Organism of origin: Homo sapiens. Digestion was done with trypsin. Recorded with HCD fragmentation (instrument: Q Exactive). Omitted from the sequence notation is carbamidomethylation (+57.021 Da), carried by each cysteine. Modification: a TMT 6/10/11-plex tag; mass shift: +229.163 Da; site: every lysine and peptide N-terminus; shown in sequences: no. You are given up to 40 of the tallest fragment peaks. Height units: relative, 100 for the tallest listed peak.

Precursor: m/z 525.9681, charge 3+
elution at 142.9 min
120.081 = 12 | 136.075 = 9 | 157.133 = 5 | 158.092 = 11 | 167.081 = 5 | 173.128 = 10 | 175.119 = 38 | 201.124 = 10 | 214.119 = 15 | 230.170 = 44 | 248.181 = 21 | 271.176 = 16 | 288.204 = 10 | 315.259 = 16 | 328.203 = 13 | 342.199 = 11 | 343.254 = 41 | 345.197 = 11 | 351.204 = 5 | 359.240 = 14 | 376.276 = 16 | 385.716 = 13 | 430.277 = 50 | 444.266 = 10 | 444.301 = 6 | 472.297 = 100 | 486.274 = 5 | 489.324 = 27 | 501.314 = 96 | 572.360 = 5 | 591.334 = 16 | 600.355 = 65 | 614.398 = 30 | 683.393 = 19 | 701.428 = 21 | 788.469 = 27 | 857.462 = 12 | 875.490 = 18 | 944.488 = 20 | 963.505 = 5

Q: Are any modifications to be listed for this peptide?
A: No modifications to list.

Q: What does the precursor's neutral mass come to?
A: 1574.882 Da = 3 × (m/z − 1.00728).

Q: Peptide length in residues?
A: The peptide is 13 residues long.

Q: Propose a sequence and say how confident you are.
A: LEQTSSSLAAALR (confidence 0.99)

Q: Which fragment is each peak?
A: 175.119 y_1, 288.204 y_2, 359.240 y_3, 430.277 y_4, 501.314 y_5, 614.398 y_6, 701.428 y_7, 788.469 y_8, 875.490 y_9, 343.254 b_1, 472.297 b_2, 600.355 b_3, 158.092 y_1-NH3, 271.176 y_2-NH3, 683.393 b_4-H2O, 857.462 b_6-H2O, 944.488 b_7-H2O, 315.259 a_1, 444.301 a_2, 572.360 a_3, 173.128 internal-SL-CO, 201.124 internal-SL, 214.119 internal-AAA, 230.170 whole tag

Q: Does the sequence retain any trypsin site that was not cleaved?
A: It has none.

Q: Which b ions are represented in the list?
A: b1, b2 and b3.

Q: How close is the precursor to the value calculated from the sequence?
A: Compared with the calculated m/z (525.9683), the error amounts to -0.4 ppm.

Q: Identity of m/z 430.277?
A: It is y_4 at m/z 430.277: the last 4 residues (AALR), charge 1+.